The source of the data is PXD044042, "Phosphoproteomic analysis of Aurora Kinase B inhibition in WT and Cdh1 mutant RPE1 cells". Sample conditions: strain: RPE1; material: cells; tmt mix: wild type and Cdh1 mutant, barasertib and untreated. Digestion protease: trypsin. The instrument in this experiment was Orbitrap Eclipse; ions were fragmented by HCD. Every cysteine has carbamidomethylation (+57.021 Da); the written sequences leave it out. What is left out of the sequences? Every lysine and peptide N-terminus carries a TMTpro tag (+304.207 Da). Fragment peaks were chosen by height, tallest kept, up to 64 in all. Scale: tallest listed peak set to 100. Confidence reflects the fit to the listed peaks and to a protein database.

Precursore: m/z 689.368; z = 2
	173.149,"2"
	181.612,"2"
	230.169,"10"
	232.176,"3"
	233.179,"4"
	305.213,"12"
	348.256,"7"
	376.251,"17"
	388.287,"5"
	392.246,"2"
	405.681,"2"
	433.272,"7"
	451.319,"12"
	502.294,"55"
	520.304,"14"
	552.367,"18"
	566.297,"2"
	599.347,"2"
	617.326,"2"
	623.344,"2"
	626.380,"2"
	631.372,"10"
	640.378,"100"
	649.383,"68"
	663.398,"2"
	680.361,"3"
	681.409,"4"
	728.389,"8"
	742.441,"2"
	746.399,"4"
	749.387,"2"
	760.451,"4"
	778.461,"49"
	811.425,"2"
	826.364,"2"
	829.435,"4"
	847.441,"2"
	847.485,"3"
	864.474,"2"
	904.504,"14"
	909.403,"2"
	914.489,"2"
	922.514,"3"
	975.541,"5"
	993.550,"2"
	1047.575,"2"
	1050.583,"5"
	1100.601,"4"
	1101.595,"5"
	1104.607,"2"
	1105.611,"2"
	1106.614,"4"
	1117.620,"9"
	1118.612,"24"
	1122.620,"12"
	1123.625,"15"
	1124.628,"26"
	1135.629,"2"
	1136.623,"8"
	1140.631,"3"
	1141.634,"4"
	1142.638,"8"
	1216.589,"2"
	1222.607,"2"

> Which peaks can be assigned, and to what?
451.319: y1, 552.367: y2, 681.409: y3, 778.461: y4, 376.251: b1, 433.272: b2, 826.364: b5, 663.398: y3-H2O, 760.451: y4-H2O, 847.485: y5-H3PO4, 904.504: y6-H3PO4, 502.294: b3-H3PO4, 599.347: b4-H3PO4, 728.389: b5-H3PO4, 829.435: b6-H3PO4, 909.403: b6-H2O, 348.256: a1, 640.378: parent-H3PO4²⁺, 680.361: parent-H2O²⁺, 305.213: tag ion

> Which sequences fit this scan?
AGS(+79.97)PETK 99%

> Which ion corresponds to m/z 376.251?
Identity of m/z 376.251: b1 - the first residue (A), charge 1+.

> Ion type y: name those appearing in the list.
y1, y2, y3 and y4.